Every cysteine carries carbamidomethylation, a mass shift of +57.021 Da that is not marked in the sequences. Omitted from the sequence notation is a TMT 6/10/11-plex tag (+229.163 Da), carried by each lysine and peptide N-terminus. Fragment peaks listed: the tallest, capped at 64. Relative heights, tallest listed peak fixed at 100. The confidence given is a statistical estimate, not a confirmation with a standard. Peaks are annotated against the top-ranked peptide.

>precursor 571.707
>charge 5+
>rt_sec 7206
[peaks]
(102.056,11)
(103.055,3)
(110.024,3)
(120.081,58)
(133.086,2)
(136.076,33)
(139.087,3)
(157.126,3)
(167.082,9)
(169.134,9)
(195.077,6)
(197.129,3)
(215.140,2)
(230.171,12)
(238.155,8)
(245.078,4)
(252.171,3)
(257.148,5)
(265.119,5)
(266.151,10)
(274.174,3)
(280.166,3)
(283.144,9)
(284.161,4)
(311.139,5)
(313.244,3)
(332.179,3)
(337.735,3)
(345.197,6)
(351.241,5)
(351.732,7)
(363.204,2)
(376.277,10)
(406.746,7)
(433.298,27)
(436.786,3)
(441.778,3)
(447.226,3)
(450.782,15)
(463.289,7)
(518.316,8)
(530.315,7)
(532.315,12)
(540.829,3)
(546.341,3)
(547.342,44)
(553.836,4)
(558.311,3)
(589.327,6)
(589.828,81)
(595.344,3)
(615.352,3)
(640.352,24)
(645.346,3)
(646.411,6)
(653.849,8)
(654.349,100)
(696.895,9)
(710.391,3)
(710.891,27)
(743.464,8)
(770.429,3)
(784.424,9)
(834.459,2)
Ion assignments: {"y1": 376.28, "y2": 433.30, "y3": 547.34, "y3(2+)": 274.17, "y4": 646.41, "y5": 743.46, "b1": 345.20, "b2(2+)": 351.73, "b4(2+)": 450.78, "b5(2+)": 532.32, "b6(2+)": 589.83, "b7(2+)": 654.35, "b8(2+)": 710.89, "b9(2+)": 784.42, "y3-17": 530.32, "y6-98(2+)": 406.75, "y6-17(2+)": 447.23, "y7-98(2+)": 463.29, "y9-98(2+)": 595.34, "b4-18(2+)": 441.78, "b7-18(2+)": 645.35, "internal PV-28": 169.13, "internal PV": 197.13, "internal TL": 215.14, "internal DE": 245.08, "internal TY": 265.12, "internal FY-28": 283.14, "internal FY": 311.14, "Imm-E": 102.06, "Imm-F": 120.08, "Imm-Y": 136.08, "tag ion": 230.17}
Possible peptides:
1) DKPTYDEIFYTLS(+79.97)PVNGK: confident
PTMs: phosphorylation on S13
Formula: C120[13C]12H204N24[15N]3O40P
Monoisotopic mass: 2853.4810 Da
Intensity explained: 77%
Bond coverage: 13 of 17
Protein: EH domain-containing protein 1 (Ehd1, Q9WVK4)
Species: Mus musculus
Observed mass: 2853.499 Da
Residues the ladder does not order: P3-T4, Y10-S13

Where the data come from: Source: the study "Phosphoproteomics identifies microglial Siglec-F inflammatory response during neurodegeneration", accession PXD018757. The analysed material came from Mus musculus. Recorded for this sample: method: TMT labelled, phosphopeptide enrichment, LC-MS/MS. Digestion: trypsin. Fragment ions were generated by HCD.